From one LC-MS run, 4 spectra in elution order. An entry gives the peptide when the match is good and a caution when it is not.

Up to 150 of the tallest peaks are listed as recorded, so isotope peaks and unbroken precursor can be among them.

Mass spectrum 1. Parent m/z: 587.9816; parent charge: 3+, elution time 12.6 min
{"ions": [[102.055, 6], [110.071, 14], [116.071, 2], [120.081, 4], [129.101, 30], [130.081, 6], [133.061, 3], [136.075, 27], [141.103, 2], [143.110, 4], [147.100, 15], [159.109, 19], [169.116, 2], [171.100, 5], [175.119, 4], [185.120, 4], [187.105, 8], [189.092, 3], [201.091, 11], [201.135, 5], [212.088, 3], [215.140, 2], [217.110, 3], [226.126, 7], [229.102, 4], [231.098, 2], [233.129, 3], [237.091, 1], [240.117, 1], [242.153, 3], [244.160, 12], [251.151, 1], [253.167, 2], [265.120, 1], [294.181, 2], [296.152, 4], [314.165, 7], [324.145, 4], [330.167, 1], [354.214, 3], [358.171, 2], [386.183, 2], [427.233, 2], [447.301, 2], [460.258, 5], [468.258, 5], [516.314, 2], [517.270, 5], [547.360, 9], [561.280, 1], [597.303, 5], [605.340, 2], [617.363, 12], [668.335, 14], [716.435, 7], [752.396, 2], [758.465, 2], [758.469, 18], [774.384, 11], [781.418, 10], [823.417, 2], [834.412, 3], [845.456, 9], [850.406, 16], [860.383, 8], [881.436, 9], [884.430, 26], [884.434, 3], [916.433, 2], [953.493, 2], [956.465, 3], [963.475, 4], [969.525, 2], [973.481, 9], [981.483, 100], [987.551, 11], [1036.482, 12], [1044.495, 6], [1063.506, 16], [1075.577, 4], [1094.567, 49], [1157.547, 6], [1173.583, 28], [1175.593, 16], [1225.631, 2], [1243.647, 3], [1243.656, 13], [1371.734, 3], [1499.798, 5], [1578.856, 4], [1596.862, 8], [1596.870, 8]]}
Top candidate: YPGAKPATEEVTQQLK at M+2 (prob. 0.99)
Order not shown by the fragments: G3-A4, P6-A7, T8-E10, Q13-K16
Fragment ions:
102.055 imm E
129.101 y1-H2O
136.075 imm Y
233.129 a2
516.314 y4
517.270 b5
597.303 b6-NH3
617.363 y5
668.335 b7-NH3
716.435 y6
1044.495 b10
1075.577 y9
1225.631 y11-H2O
1243.656 y11
1371.734 y12
1499.798 y14
1578.856 y15-H2O
1596.862 y15

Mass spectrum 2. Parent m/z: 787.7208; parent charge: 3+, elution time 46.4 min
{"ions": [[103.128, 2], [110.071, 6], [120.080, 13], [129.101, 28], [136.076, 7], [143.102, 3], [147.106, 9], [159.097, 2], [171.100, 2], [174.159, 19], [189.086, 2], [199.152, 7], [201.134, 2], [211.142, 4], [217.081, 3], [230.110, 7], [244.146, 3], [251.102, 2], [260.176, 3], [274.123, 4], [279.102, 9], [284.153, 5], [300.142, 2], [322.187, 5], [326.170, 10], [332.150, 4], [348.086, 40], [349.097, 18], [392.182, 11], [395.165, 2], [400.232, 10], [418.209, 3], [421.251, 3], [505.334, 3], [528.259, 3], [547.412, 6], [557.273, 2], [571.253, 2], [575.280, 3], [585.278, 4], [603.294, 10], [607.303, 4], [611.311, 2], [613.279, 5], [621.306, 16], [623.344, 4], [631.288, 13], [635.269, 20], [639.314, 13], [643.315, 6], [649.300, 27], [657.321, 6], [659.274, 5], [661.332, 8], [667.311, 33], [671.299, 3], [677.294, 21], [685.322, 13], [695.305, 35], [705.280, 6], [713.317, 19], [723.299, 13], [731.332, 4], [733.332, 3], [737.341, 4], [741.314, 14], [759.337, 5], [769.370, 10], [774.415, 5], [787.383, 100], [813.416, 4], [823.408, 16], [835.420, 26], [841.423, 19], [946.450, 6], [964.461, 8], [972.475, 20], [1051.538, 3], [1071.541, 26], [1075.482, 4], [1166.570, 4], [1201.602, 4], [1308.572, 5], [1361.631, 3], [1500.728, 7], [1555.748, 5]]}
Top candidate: LAHVADSFPLDTQEPDFESIK at M+2 (prob. 0.90)
Order not shown by the fragments: L1-H3, A5-F8, P9-L10, T12-Q13, P15-D16, F17-K21
Fragment ions:
110.071 imm H
120.080 imm F
129.101 y1-H2O
322.187 b3
418.209 y7++
421.251 b4
623.344 y5
813.416 a8
823.408 b8-H2O
835.420 y7
841.423 b8
946.450 y8-H2O
964.461 y8
1051.538 b10
1075.482 y9-NH3
1166.570 b11
1308.572 y11
1500.728 y13-H2O

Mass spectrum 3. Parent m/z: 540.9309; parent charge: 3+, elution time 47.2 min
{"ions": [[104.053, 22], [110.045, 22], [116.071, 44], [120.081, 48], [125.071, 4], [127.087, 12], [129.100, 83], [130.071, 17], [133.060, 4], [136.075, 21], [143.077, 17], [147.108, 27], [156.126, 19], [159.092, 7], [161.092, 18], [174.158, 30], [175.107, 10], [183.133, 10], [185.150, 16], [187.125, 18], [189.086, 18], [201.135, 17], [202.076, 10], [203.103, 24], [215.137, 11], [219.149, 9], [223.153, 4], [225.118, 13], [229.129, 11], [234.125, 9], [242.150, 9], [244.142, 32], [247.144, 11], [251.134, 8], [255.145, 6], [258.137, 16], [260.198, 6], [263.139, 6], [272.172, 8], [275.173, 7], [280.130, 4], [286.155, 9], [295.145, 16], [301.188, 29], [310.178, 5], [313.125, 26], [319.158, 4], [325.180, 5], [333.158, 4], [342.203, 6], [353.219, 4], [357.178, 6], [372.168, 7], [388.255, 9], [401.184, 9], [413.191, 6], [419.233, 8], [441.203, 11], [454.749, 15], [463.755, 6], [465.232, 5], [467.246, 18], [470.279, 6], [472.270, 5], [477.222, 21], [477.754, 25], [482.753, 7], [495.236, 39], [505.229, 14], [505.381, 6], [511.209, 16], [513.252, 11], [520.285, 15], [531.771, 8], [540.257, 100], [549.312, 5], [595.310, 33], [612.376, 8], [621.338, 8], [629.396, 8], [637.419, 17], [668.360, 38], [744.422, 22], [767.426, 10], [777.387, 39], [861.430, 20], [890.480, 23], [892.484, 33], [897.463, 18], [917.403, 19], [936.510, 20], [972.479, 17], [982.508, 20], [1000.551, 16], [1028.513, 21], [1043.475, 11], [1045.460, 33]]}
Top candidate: VWDSQEMDQLLQK at M+1 (prob. 0.60)
Fragment ions:
104.053 imm M
159.092 imm W
275.173 y2
286.155 b2
388.255 y3
401.184 b3
612.376 y5-NH3
629.396 y5
744.422 y6

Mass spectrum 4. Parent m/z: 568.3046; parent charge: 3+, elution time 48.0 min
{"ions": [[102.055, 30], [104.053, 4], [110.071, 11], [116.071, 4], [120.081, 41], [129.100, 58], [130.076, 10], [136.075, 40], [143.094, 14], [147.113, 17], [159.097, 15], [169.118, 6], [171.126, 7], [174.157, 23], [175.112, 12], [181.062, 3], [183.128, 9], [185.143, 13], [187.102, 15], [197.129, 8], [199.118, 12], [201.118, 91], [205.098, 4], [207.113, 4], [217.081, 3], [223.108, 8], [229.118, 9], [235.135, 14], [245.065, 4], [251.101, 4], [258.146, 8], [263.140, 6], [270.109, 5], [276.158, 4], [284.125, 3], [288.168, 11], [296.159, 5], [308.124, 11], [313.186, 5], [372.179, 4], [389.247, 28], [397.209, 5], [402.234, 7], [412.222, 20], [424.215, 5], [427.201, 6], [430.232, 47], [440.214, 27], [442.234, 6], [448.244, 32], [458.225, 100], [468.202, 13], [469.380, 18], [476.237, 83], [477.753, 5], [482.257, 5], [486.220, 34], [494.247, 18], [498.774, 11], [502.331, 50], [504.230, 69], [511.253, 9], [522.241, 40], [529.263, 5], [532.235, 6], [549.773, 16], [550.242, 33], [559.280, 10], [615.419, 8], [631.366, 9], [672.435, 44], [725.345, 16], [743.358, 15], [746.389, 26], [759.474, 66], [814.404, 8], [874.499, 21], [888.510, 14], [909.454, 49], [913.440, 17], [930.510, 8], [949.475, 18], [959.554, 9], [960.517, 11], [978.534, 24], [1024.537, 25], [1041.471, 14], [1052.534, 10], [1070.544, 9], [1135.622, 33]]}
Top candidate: QLAESVDAESGLLTLR at M+1 (prob. 0.99)
Order not shown by the fragments: Q1-A3, V6-D7, T14-R16
Fragment ions:
102.055 imm E
296.159 b3-NH3
313.186 b3
389.247 y3
424.215 b4-H2O
442.234 b4
502.331 y4
511.253 b5-H2O
529.263 b5
615.419 y5
672.435 y6
725.345 b7-H2O
743.358 b7
759.474 y7
814.404 b8
888.510 y8
959.554 y9

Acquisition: The protease used was trypsin.